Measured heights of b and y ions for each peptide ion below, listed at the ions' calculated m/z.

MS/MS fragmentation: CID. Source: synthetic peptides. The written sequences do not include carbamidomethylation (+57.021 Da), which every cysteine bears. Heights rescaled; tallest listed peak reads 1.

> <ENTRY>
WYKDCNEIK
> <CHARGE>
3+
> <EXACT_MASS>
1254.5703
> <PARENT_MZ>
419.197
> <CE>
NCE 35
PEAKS
147.113,0.07 (y1)
195.123,0.01 (y3(2+))
252.145,0.01 (y4(2+))
260.197,0.61 (y2)
297.140,0.01 (b4(2+))
332.160,0.01 (y5(2+))
350.150,0.05 (b2)
377.155,0.02 (b5(2+))
389.239,0.06 (y3)
389.674,0.06 (y6(2+))
453.721,0.21 (y7(2+))
478.245,0.01 (b3)
498.698,0.13 (b7(2+))
503.282,0.04 (y4)
535.253,1.00 (y8(2+))
555.240,0.06 (b8(2+))
593.272,0.01 (b4)
663.313,0.01 (y5)
753.302,0.01 (b5)
778.340,0.08 (y6)
867.345,0.01 (b6)
996.388,0.01 (b7)

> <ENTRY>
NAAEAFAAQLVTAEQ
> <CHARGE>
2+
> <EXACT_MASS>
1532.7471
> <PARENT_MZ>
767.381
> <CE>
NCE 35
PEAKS
257.124,0.02 (b3)
276.119,0.05 (y2)
347.156,0.03 (y3)
386.167,0.06 (b4)
448.204,0.28 (y4)
457.204,0.15 (b5)
547.272,0.14 (y5)
604.273,0.57 (b6)
660.356,0.37 (y6)
675.310,0.37 (b7)
746.347,0.70 (b8)
788.415,0.19 (y7)
859.452,0.22 (y8)
874.405,0.38 (b9)
930.489,0.37 (y9)
987.489,0.26 (b10)
1077.557,0.13 (y10)
1086.558,1.00 (b11)
1148.595,0.08 (y11)
1187.605,0.19 (b12)
1258.643,0.34 (b13)
1277.637,0.02 (y12)
1387.685,0.42 (b14)
1419.711,0.01 (y14)

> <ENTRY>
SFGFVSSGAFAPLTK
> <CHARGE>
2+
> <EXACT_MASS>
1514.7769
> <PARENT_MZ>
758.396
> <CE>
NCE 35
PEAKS
235.108,0.03 (b2)
248.160,0.06 (y2)
292.129,0.09 (b3)
361.245,0.03 (y3)
374.224,0.01 (y7(2+))
439.198,0.11 (b4)
446.250,0.01 (y9(2+))
458.297,1.00 (y4)
529.334,0.45 (y5)
538.266,0.24 (b5)
539.301,0.08 (y11(2+))
612.835,0.04 (y12(2+))
625.298,0.07 (b6)
641.346,0.08 (y13(2+))
676.403,0.38 (y6)
712.330,0.09 (b7)
714.880,0.03 (y14(2+))
747.440,0.17 (y7)
769.352,0.02 (b8)
804.461,0.43 (y8)
840.389,0.11 (b9)
891.493,0.31 (y9)
978.525,0.98 (y10)
987.457,0.21 (b10)
1058.494,0.56 (b11)
1077.594,0.44 (y11)
1155.547,0.02 (b12)
1224.662,0.03 (y12)
1268.631,0.09 (b13)
1281.684,0.06 (y13)
1369.679,0.08 (b14)